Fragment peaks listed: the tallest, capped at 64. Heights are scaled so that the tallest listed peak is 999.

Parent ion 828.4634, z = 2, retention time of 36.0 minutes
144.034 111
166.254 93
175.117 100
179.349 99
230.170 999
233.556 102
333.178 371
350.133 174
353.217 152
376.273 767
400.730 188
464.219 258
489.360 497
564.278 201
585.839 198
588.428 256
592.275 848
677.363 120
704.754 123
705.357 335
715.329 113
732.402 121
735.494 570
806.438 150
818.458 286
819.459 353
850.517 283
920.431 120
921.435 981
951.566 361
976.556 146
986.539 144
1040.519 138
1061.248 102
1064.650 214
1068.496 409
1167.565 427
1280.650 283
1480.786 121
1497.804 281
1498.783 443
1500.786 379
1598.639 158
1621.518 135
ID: [+229.1629]-CMQLTDFVLK[+229.1629]
Estimated confidence: 99%
Elemental formula: C69[13C]8H128N14[15N]2O19S2
Calculated mass: 1654.9192 Da
Error: -4.2 ppm
Bond coverage: 9 of 9
From protein: Large ribosomal subunit protein eL14 (RPL14, A0A8V0Z4Q7)
Residues: 63-72
Organism: Gallus gallus
Precursor neutral mass: 1654.912 Da
Order taken from the database: none
Ion assignments: 230.17 = whole tag, 333.18 = b1, 376.27 = y1, 464.22 = b2, 489.36 = y2, 564.28 = a3, 588.43 = y3, 592.28 = b3, 677.36 = a4, 705.36 = b4, 735.49 = y4, 819.46 = prec-H2O^2, 850.52 = y5, 921.44 = b6, 951.57 = y6, 1064.65 = y7, 1068.50 = b7, 1167.57 = b8, 1280.65 = b9

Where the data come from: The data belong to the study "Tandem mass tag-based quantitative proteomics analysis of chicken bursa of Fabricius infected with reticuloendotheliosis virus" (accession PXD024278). Origin (species): Gallus gallus. The sample: strain: specific-pathogen-free chicken; material: bursa of Fabricius; fraction: 5. Digestion was done with trypsin. The mass spectrometer used was Q Exactive Plus, with HCD as the fragmentation method.